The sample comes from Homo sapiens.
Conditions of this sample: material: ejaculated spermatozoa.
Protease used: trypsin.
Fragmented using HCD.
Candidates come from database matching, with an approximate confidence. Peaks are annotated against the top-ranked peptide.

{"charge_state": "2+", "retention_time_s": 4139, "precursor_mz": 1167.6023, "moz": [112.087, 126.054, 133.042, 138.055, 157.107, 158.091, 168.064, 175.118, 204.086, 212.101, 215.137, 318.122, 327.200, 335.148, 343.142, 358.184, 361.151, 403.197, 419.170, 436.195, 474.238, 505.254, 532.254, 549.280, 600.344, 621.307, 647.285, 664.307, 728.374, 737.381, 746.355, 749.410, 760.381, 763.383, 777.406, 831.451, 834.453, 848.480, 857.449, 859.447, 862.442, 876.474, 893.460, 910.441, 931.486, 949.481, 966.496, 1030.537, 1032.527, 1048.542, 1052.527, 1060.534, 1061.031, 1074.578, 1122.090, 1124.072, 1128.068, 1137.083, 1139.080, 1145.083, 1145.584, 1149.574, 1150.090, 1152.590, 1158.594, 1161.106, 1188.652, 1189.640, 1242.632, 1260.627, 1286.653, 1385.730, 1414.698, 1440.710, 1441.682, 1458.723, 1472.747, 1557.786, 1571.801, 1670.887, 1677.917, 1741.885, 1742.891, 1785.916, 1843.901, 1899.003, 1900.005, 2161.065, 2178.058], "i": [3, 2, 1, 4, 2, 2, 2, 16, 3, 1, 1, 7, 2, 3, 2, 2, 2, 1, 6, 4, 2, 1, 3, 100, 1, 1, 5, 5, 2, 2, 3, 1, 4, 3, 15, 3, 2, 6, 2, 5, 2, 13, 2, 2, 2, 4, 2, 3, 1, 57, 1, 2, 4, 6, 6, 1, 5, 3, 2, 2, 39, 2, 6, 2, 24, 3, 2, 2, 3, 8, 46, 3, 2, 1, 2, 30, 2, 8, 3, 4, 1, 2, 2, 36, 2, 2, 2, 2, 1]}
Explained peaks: 112.09 [immonium R-NH3], 133.04 [immonium C(cam)], 157.11 [y1-H2O], 158.09 [y1-NH3], 175.12 [y1], 215.14 [b2], 318.12 [y2-NH3], 335.15 [y2], 361.15 [internal TGMA], 403.20 [b4], 419.17 [y3-NH3], 436.20 [y3], 474.24 [b5], 532.25 [y4-NH3], 549.28 [y4], 621.31 [b6], 647.29 [y5-NH3], 664.31 [y5], 728.37 [b14-NH3^2], 746.36 [y6-NH3], 749.41 [a7], 760.38 [b7-NH3], 763.38 [y6], 777.41 [b7], 848.48 [a8], 857.45 [y15^2], 859.45 [b8-NH3], 862.44 [y7], 876.47 [b8], 893.46 [b17^2], 949.48 [y8], 966.50 [y17^2], 1030.54 [y9-H2O], 1048.54 [y9], 1060.53 [y19^2], 1061.03 [y19^2 M+1], 1074.58 [b10], 1158.59 [precursor-H2O^2], 1260.63 [y11], 1286.65 [b12], 1385.73 [b13], 1440.71 [y13-H2O], 1441.68 [y13-NH3], 1458.72 [y13], 1472.75 [b14], 1557.79 [y14], 1670.89 [b16], 1785.92 [b17], 1899.00 [b18], 1900.01 [b18 M+1]
Plausible peptides: {"LTGMAFRVPTPDVSVVDLTC[+57.0215]R": 0.99}
Modified residues: carbamidomethylation on C20
Molecular formula: C101H168N28O31S2
Precursor error: +1.2 ppm
Explained intensity: 79%
Bond coverage: 16 of 20
Source protein: Glyceraldehyde-3-phosphate dehydrogenase, testis-specific (GAPDHS, O14556)
Measured neutral mass: 2333.190 Da
Order not fixed by the main ion series: L1-T2, G3-M4, P9-T10, P11-D12